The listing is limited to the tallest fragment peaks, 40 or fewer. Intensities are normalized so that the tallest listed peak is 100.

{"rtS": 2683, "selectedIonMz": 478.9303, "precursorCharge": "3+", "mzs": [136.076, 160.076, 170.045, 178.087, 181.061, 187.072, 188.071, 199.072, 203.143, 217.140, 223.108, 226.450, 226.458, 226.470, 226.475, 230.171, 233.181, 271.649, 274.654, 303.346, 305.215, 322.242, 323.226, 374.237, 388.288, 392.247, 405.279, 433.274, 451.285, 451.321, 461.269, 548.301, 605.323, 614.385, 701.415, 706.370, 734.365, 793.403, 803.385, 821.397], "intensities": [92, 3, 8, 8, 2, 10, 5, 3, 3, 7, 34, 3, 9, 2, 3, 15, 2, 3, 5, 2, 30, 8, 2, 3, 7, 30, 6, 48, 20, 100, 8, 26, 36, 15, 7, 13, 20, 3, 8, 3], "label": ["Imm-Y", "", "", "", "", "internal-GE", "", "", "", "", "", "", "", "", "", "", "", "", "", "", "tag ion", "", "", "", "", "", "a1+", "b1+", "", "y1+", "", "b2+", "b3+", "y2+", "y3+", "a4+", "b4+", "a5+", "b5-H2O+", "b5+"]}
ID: (tmtpro)-QDGESYK(tmtpro)
Conf.: 99%
Elemental formula: C50[13C]14H101N11[15N]4O21; Theoretical neutral mass: 1433.7648 Da; Precursor mass error: +3.0 ppm; Matched intensity: 68%; Protein: Junctional adhesion molecule C (Jam3, Q68FQ2); Stretches of unproven order: none

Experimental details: The sample analysed here came from Rattus norvegicus. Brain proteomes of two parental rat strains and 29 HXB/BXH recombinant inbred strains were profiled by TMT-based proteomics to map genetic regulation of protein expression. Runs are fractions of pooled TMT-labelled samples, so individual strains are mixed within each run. The sample: material: whole brain. enzyme=trypsin. Fragmentation by HCD; spectra measured on Orbitrap Fusion.